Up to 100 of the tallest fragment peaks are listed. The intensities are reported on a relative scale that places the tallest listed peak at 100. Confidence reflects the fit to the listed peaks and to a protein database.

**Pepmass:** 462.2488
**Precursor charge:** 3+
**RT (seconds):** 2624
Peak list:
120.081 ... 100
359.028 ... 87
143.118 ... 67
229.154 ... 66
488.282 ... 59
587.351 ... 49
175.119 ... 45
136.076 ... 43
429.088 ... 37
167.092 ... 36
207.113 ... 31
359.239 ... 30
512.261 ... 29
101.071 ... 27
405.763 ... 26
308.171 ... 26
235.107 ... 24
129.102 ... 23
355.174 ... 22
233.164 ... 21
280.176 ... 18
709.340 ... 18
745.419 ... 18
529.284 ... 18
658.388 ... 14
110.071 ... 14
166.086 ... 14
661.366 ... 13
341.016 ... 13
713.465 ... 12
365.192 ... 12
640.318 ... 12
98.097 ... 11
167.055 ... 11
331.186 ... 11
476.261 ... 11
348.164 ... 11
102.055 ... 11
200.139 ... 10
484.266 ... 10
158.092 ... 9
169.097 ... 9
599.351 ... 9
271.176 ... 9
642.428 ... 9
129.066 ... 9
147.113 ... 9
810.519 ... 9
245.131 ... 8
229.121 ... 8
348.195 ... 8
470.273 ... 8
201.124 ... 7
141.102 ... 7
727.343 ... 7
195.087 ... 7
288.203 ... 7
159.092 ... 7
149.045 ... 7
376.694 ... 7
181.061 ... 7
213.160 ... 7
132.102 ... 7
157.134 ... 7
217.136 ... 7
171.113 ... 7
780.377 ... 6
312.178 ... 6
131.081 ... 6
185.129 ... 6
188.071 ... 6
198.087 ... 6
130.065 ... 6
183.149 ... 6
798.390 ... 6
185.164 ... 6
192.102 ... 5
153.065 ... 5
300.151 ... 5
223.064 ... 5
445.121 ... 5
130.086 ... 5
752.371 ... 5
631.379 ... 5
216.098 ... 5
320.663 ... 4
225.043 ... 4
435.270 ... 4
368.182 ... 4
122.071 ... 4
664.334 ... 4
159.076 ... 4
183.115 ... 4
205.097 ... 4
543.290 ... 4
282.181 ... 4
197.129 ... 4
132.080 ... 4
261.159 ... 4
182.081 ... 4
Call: H(+57.02)LGFQSAVEALR 0.50; (+57.02)-HLGFQSAVEALR 0.35
Precursor neutral mass: 1383.725 Da
Fragment assignments under the best match:
  175.119 y1
  288.203 y2
  359.239 y3
  488.282 y4
  587.351 y5
  658.388 y6
  745.419 y7
  308.171 b2
  365.192 b3
  512.261 b4
  640.318 b5
  320.663 b5++
  798.390 b7
  158.092 y1-NH3
  271.176 y2-NH3
  470.273 y4-H2O
  709.340 b6-H2O
  355.174 b6-H2O++
  780.377 b7-H2O
  167.092 a1
  280.176 a2
  484.266 a4
  101.071 imm Q
  102.055 imm E
  110.071 imm H
  120.081 imm F

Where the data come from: Runs compare knockout and wild-type samples across two acquisition batches. The later batch pairs liver and lung samples from individual knockout and wild-type animals; the earlier batch splits samples into H and L groups. Conditions of this sample: material: liver. Digestion protease: trypsin. Which fragmentation method? HCD.